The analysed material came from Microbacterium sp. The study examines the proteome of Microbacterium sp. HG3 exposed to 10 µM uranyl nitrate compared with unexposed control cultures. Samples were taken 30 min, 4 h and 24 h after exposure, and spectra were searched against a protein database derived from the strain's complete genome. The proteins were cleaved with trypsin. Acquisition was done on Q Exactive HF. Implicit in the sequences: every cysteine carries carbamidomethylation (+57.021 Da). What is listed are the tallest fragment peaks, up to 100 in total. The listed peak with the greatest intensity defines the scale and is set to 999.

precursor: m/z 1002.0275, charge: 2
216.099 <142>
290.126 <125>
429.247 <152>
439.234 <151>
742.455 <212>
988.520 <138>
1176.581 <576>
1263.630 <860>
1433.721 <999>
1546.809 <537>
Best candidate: AGSQLLGLSGMMDGQVAVIR
Conf.: high, 90%
PTMs: none
Molecular formula: C84H147N25O27S2
Calculated monoisotopic mass: 2002.0340 Da
Mass error: +3.2 ppm
Explained intensity: 93%
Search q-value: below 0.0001
From protein: Delta-aminolevulinic acid dehydratase (hemB, A0AAJ6AP94)
Residues whose order the peaks leave open: A1-S3, Q4-L5, G7-L8, G10-M11, M12-D13, G14-R20
Marked peaks: 216.099 b3, 439.234 b5-H2O, 742.455 y7, 988.520 y9, 1176.581 y11, 1263.630 y12, 1433.721 y14, 1546.809 y15